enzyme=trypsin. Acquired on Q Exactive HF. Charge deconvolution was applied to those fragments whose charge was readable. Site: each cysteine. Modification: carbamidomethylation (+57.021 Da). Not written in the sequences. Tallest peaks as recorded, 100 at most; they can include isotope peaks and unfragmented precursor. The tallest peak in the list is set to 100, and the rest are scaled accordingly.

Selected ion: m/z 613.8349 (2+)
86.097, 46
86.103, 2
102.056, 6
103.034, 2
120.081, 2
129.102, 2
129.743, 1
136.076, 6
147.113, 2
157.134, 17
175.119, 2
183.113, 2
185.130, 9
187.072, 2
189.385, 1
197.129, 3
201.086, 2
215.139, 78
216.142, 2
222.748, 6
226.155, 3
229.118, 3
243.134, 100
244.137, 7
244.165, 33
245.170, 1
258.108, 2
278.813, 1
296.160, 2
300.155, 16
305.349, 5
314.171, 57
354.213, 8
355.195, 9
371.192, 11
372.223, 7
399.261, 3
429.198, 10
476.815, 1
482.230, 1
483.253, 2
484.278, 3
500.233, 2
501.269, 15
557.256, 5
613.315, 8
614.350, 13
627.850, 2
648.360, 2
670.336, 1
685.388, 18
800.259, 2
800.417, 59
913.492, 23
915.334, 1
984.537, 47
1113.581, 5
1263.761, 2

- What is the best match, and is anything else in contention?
  1. LEAIDAIEQPK	99%

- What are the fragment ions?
  86.10 = L/I immonium, 102.06 = E immonium, 129.10 = y1-H2O, 147.11 = y1, 157.13 = int(AI-CO), 185.13 = int(AI), 187.07 = int(DA), 201.09 = int(EA), 215.14 = a2, 216.14 = a2 isotope, 226.16 = y2-H2O, 229.12 = int(ID), 243.13 = b2, 244.14 = b2 isotope, 244.17 = y2, 245.17 = y2 isotope, 258.11 = int(EQ), 296.16 = b3-H2O, 300.16 = int(AID), 314.17 = b3, 354.21 = y3-H2O, 355.20 = y3-NH3, 371.19 = int(IEQ), 372.22 = y3, 429.20 = int(EAID), 483.25 = y4-H2O, 501.27 = y4, 685.39 = y6, 800.42 = y7, 913.49 = y8, 984.54 = y9, 1113.58 = y10

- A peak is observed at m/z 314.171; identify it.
  The ion b3 accounts for m/z 314.171: the first 3 residues (LEA), charge 1+.